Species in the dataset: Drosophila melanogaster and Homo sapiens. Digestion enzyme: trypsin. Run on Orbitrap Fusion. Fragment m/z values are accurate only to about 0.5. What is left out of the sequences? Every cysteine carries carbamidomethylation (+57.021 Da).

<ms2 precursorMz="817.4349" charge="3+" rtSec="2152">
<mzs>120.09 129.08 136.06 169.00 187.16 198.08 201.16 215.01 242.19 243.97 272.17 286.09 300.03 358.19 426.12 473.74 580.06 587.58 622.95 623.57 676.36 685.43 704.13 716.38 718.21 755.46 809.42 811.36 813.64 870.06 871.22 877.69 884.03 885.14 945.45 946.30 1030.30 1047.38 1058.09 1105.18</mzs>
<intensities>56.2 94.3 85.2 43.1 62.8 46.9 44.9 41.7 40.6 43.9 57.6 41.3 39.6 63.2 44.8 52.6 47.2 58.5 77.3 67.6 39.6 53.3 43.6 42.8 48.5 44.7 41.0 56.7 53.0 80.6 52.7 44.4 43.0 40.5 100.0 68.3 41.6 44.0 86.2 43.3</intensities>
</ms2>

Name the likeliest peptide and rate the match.
KLEDLLPHLDAFINYLENHR (very strong, 99%)

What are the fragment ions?
120.09: imm. F
136.06: imm. Y
242.19: b2
300.03: b5(2+)
426.12: y3
587.58: b10(2+)
623.57: b11(2+)
809.42: b7
811.36: p-18(3+)
870.06: y14(2+)
945.45: y7
1105.18: y18(2+)

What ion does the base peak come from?
At m/z 945.45: y7, corresponding to the last 7 residues (NYLENHR), charge 1+.

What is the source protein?
Protein male-specific lethal-3 (msl-3, P50536, Drosophila melanogaster), residues 461 to 480.

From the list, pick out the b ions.
b2, b5, b7, b10 and b11.